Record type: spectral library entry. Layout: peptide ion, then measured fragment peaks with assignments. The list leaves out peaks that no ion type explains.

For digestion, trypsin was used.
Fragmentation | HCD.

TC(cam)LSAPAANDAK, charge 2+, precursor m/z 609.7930
133.043|0.03[immonium C(cam)] 147.113|0.02[y1] 218.150|0.05[y2]
234.090|0.14[a2] 246.127|0.06[internal-C(cam)L-CO] 262.085|0.66[b2]
274.122|0.04[internal-C(cam)L] 333.176|0.04[y3] 354.177|0.03[internal-PAAN]
375.169|0.11[b3] 444.191|0.07[b4-H2O] 447.219|0.07[y4]
462.201|0.05[b4] 469.204|0.13[internal-PAAND] 515.228|0.04[b5-H2O]
518.256|0.10[y5] 540.240|0.05[internal-PAANDA] 589.293|0.04[y6]
668.335|0.05[y7-H2O] 669.320|0.06[y7-NH3] 686.346|1.00[y7]
740.359|0.03[y8-NH3] 757.383|0.27[y8] 826.403|0.03[y9-H2O]
844.415|0.78[y9] 939.488|0.04[y10-H2O] 957.499|0.58[y10]
Conf.: 0.99

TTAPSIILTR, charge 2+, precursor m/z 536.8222
141.102|0.04[internal-AP-CO] 169.097|0.02[internal-AP] 173.128|0.07[internal-SI-CO]
175.108|0.12[a2] 175.119|0.05[y1] 185.092|0.44[b2-H2O]
201.123|0.03[internal-SI] 203.102|0.11[b2] 256.129|0.25[b3-H2O]
276.167|0.03[y2] 280.165|0.03[internal-PSI-H2O] 298.176|0.03[internal-PSI]
389.251|0.07[y3] 400.255|0.48[y7²⁺] 435.774|0.05[y8²⁺]
502.335|0.19[y4] 615.418|0.12[y5] 702.450|0.30[y6]
799.503|1.00[y7] 870.539|0.42[y8] 971.586|0.03[y9]
Conf.: 0.99

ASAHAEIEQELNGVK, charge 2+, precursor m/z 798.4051
147.113|0.14[y1] 181.108|0.09[internal-AH-CO] 209.103|0.19[internal-AH]
303.202|0.12[y3] 339.177|0.37[a4] 367.172|0.53[b4]
410.214|0.12[a5] 417.245|0.21[y4] 420.199|0.06[b5-H2O]
438.209|0.41[b5] 530.329|0.16[y5] 533.743|0.10[b10²⁺]
567.251|0.37[b6] 659.372|0.10[y6] 674.845|0.06[y12-H2O²⁺]
675.343|0.06[y12-NH3²⁺] 675.818|0.20[b13²⁺] 680.336|0.24[b7]
683.851|0.52[y12²⁺] 719.370|0.14[y13²⁺] 762.885|0.07[y14²⁺]
787.430|0.16[y7] 789.399|0.20[precursor-H2O²⁺] 789.896|0.25[precursor-NH3²⁺]
809.378|0.17[b8] 916.472|0.39[y8] 937.436|0.11[b9]
1029.556|0.38[y9] 1066.479|0.27[b10] 1140.589|0.09[y10-H2O]
1158.598|0.67[y10] 1179.561|0.12[b11] 1212.613|0.08[y11-NH3]
1229.635|1.00[y11] 1293.602|0.08[b12] 1350.625|0.13[b13]
1366.692|0.08[y12]
Conf.: 0.99

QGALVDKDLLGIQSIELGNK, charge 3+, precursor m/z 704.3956
186.087|0.14[b2] 242.150|0.11[internal-IQ] 257.124|0.24[b3]
318.177|0.30[y3] 353.182|0.19[b4-NH3] 370.208|0.12[b4]
405.211|0.11[b8-H2O²⁺] 431.261|0.41[y4] 435.737|0.18[y8-H2O²⁺]
451.266|0.13[b5-H2O] 452.250|0.13[b5-NH3] 461.753|0.09[b9-H2O²⁺]
560.303|0.41[y5] 566.293|0.14[b6-H2O] 673.387|0.28[y6]
698.391|0.17[precursor-H2O³⁺] 755.429|0.13[y14-H2O²⁺] 760.419|1.00[y7]
810.399|0.26[b8-NH3] 870.467|0.16[y8-H2O] 871.452|0.47[y8-NH3]
888.478|0.80[y8] 923.483|0.29[b9-NH3] 940.509|0.17[b9]
1001.561|0.18[y9] 1041.560|0.11[y10-NH3] 1058.582|0.87[y10]
1092.602|0.11[b11-H2O] 1093.592|0.19[b11-NH3] 1110.614|0.22[b11]
1171.666|0.19[y11]
Conf.: 0.99